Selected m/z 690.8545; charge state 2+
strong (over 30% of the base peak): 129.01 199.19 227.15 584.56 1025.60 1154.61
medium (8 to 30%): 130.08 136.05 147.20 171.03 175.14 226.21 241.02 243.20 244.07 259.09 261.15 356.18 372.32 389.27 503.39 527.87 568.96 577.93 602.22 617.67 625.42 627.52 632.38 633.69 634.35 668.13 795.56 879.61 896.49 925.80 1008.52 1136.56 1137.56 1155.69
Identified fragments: 147.20 = y1 +K; 261.15 = y2 +N; 389.27 = y3 +K; 503.39 = y4 +N; 632.38 = y5 +E; 795.56 = y6 +Y; 896.49 = y7 +T; 1025.60 = y8 +E; 1154.61 = y9 +E; 577.93 = y9(2+); 634.35 = y10(2+) +I; 227.15 = b2 +II; 356.18 = b3 +E; 243.20 = y2-H2O; 372.32 = y3-NH3; 1008.52 = y8-NH3; 1136.56 = y9-H2O; 568.96 = y9-H2O(2+); 625.42 = y10-H2O(2+); 199.19 = a2; 136.05 = imm. Y; 1155.69 = y9 M+1
Putative IDs: {"IIEETYENKNK": "99%"}
Formula: C60H97N15O22
Matched intensity: 64%
Cleavages seen: 10 of 10

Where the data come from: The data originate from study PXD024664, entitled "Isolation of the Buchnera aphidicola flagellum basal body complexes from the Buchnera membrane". Sample source (organism): Buchnera aphidicola str. APS (Acyrthosiphon pisum). Recorded for this sample: strain: APS (symbiont of Acyrthosiphon pisum); material: Buchnera cells isolated from pea aphids; host: Acyrthosiphon pisum line LSR1, 4th instar. Proteolytic enzyme: trypsin. The experiment used Orbitrap Fusion as its mass spectrometer. Fragment masses are of low resolution, good to about 0.5 m/z.